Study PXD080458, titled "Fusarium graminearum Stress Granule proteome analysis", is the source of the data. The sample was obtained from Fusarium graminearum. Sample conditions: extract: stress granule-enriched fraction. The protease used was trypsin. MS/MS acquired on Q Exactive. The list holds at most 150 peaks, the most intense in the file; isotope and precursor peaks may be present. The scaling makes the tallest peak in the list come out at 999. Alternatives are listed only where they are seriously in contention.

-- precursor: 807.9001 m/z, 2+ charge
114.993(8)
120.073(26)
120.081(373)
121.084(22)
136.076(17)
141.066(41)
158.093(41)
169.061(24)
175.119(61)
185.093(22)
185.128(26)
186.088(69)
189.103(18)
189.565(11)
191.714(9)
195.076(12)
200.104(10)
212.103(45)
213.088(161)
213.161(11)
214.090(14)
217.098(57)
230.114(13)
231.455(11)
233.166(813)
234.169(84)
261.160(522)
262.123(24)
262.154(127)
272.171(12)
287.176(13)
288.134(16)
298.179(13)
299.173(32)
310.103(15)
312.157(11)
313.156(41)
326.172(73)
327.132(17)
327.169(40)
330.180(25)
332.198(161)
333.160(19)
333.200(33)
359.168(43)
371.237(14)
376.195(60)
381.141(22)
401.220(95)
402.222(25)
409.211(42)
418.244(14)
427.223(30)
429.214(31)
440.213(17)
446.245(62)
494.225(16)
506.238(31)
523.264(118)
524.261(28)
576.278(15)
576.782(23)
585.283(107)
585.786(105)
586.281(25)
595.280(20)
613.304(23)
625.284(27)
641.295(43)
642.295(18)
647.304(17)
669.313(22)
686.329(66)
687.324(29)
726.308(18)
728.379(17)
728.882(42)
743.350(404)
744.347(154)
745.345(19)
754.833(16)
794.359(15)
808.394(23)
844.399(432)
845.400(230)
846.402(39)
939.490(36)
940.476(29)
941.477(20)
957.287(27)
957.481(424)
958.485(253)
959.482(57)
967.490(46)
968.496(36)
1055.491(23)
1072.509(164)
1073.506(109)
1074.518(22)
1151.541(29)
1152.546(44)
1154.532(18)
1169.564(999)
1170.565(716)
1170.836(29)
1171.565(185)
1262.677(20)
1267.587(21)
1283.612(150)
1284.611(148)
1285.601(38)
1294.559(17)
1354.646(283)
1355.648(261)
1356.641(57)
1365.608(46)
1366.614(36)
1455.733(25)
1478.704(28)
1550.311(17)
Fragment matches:
F immonium: 120.081
F immonium 13C: 121.084
Y immonium: 136.076
y1-NH3: 158.093
y1: 175.119
int PD-CO: 185.093
int IA: 185.128
int AN: 186.088
int NP: 212.103
int PD: 213.088
int PD 13C: 214.090
a2: 233.166
a2 13C: 234.169
b2: 261.160
y2: 262.154
int IAN: 299.173
int PDL: 326.172
int NPD: 327.132
b3: 332.198
b3 13C: 333.200
y3-NH3: 359.168
y3: 376.195
a4: 418.244
int PDLT: 427.223
b4-NH3: 429.214
int NPDL: 440.213
b4: 446.245
y4-NH3: 506.238
y4: 523.264
y10-H2O^2: 576.278
y10^2: 585.283
y10^2 13C: 585.786
b6-NH3: 641.295
b6-NH3 13C: 642.295
int PDLTGY: 647.304
y12-NH3^2: 669.313
y5: 686.329
y6: 743.350
y6 13C: 744.347
y6 13C2: 745.345
y7: 844.399
y7 13C: 845.400
y7 13C2: 846.402
y8: 957.481
y8 13C: 958.485
y8 13C2: 959.482
y9-NH3: 1055.491
y9: 1072.509
y9 13C: 1073.506
y9 13C2: 1074.518
y10-NH3: 1152.546
y10: 1169.564
y10 13C: 1170.565
y10 13C2: 1171.565
y11: 1283.612
y11 13C: 1284.611
y12: 1354.646
y12 13C: 1355.648
y12 13C2: 1356.641
Proposed peptides: {"FIANPDLTGYFNSR": "near certain"}
Modified residues: none | Elemental formula: C74H107N19O22 | Error: +1.1 ppm | Matched intensity: 85% | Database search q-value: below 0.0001 | Taxon: Gibberella zeae | Measured neutral mass: 1613.786 Da | Order not shown by the fragments: F1-I2